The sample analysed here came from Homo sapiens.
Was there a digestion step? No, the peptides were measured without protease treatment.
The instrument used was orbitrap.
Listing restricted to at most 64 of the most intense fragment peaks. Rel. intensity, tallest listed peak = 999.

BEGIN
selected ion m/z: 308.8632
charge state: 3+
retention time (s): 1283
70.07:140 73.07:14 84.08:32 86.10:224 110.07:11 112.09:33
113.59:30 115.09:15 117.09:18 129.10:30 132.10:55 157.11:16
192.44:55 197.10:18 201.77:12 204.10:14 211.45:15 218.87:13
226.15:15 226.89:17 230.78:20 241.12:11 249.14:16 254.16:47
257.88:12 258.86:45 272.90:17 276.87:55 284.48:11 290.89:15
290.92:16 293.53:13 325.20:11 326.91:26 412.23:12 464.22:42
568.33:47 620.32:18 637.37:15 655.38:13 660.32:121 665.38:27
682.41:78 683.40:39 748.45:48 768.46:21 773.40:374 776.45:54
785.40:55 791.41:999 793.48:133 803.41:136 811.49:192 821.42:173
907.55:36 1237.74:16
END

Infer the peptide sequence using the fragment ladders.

The neutral mass calculated from the precursor m/z 308.8632 and charge 3+ is 923.568 Da.

b series, read from the N-terminus, beginning at a proton (1.007):
b2 254.16: +253.15 = a gap that could be P + R
b3 325.20: +71.04 = A
b4 412.23: +87.03 = S
b5 568.33: +156.10 = R
b6 665.38: +97.05 = P
b7 793.48: +128.10 = K
Between the last b ion and the whole peptide (MH+ - H2O): 113.08 = L/I

Putting the steps together: <gap 253.15>ASRPKL. This is not a full sequence. Mass does not tell L from I, so L stands for either.

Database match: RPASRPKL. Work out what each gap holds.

Gap 253.15 -> RP (253.154)
Total: 923.566 Da calculated, 923.568 Da from the precursor.

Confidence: secure
Interpreted peaks: imm(L/I) 86.10 | imm(P) 70.07 | b7+ 793.48 | y1+ 132.10 | b7-NH3+ 776.45 | b5+ 568.33 | b2+ 254.16 | imm(R-NH3) 112.09 | imm(K-NH3) 84.08 | b6+ 665.38 | b4+ 412.23 | b3+ 325.20